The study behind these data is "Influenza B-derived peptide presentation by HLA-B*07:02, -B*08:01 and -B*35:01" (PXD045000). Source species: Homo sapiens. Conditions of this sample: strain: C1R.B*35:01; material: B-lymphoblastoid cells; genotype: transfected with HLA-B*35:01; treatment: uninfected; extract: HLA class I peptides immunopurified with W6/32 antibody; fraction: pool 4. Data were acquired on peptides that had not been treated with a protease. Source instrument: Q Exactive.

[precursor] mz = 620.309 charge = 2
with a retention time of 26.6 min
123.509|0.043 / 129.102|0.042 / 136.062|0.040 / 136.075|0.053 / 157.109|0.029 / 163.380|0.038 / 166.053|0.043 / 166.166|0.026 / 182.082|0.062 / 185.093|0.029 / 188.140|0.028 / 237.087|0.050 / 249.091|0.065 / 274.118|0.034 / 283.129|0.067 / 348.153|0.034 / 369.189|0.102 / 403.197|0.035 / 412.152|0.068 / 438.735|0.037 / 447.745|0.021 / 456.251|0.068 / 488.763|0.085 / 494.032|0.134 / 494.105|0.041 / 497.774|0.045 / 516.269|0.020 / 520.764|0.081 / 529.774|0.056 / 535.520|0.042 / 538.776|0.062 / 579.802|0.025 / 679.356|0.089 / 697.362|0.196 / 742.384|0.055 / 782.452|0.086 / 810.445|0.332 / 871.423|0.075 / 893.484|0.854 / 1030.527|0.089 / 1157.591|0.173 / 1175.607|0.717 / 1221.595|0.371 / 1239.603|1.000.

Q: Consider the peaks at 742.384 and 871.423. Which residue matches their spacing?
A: Difference 129.039, in line with glutamate (E) (residue mass 129.043).

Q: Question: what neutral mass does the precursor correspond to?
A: Using (m/z − 1.00728) × 2, the mass is 1238.603 Da.

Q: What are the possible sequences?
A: RPDEKAIM(+15.99)TY 0.99

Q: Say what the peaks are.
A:
182.082 → y1
283.129 → y2
742.384 → y6
871.423 → y7
369.189 → b3
697.362 → b6
810.445 → b7
529.774 → b9(2+)
412.152 → y3-H2O
679.356 → b6-H2O
893.484 → b8-CH4SO
520.764 → b9-H2O(2+)
782.452 → a7
1239.603 → precursor
136.075 → immonium Y

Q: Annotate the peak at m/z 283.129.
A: At m/z 283.129 the ion is y2, which denotes the last 2 residues (TY), charge 1+.

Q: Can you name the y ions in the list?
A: y1, y2, y6 and y7.